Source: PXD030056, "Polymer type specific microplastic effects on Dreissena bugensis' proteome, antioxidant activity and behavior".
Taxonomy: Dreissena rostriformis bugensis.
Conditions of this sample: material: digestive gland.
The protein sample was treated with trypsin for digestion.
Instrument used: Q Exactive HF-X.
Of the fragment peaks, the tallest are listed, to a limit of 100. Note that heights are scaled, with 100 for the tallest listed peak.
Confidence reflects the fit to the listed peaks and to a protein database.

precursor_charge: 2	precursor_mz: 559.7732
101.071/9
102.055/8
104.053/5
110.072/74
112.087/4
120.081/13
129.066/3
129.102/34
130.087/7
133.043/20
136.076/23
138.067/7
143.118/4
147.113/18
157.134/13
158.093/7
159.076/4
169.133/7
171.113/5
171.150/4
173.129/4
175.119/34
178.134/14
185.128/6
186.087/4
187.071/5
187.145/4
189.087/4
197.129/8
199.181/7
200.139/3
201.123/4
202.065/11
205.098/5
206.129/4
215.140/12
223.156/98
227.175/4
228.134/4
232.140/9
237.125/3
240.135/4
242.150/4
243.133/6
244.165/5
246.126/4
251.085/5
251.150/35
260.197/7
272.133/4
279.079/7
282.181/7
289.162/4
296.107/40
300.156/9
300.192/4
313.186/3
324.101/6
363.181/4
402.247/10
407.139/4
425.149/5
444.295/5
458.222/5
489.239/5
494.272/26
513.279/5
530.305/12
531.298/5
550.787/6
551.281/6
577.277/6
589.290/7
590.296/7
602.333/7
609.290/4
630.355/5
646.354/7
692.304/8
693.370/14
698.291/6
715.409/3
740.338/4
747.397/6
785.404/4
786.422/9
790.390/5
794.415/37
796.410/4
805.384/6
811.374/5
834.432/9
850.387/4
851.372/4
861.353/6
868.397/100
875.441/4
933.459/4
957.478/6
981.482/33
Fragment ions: 175.12 y1 +R | 494.27 y4 +TFA | 740.34 y6 +MD | 811.37 y7 +A | 868.40 y8 +G | 981.48 y9 +I | 251.15 b2 +HI | 158.09 y1-NH3 | 850.39 y8-H2O | 851.37 y8-NH3 | 223.16 a2 | 101.07 int(GA-CO) | 129.07 int(GA) | 143.12 int(IG-CO) | 171.11 int(IG) | 242.15 int(IGA) | 104.05 imm. M | 110.07 imm. H | 112.09 imm. R-NH3 | 120.08 imm. F
Ranked matches:
  HIGAMDTFAR (confidence 99%)
Modified residues: none
Elemental formula: C48H75N15O14S
Monoisotopic mass: 1117.5339 Da
Mass error: -1.8 ppm
Explained intensity: 43%
Cleavages seen: 6 of 9
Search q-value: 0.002
Observed mass: 1117.532 Da
Termini: one end was not made by the enzyme